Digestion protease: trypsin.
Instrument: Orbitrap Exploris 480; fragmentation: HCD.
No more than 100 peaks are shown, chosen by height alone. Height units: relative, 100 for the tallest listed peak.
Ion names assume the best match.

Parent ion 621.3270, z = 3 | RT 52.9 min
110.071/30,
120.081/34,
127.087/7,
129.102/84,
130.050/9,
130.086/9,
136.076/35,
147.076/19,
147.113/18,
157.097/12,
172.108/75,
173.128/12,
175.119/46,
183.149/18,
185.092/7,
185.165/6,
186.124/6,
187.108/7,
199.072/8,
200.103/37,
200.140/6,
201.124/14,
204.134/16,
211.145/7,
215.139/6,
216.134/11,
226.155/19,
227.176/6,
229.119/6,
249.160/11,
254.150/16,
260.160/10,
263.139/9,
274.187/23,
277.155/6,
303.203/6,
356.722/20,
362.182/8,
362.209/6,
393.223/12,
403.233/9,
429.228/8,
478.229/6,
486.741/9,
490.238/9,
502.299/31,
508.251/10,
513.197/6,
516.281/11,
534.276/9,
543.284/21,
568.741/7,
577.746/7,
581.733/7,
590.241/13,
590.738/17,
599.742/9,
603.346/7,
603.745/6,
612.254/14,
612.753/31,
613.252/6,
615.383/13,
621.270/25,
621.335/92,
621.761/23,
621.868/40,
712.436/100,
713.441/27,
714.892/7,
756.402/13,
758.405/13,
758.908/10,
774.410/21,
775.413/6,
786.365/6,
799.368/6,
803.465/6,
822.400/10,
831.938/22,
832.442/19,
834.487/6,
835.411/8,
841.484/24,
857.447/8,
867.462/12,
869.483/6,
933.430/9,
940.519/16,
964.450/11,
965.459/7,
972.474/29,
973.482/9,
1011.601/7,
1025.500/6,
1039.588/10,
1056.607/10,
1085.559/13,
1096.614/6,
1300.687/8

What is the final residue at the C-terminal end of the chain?
Arginine, i.e. R.

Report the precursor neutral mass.
Mass (neutral) 1860.959 Da, computed as (m/z − 1.00728) × 3.

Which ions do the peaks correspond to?
175.12 y1, 274.19 y2, 403.23 y3, 502.30 y4, 615.38 y5, 712.44 y6, 356.72 y6²⁺, 841.48 y7, 1056.61 y9, 1300.69 y11, 714.89 y12²⁺, 758.41 y13²⁺, 831.94 y14²⁺, 867.46 y15²⁺, 200.10 b2, 1039.59 y9-NH3, 172.11 a2, 478.23 internal-FSKD, 120.08 imm. F, 713.44 y6 isotope, 758.91 y13²⁺ isotope, 832.44 y14²⁺ isotope

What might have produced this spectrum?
{"[+57.0215]-AAFSKDESKEPIVEVR": "90%"}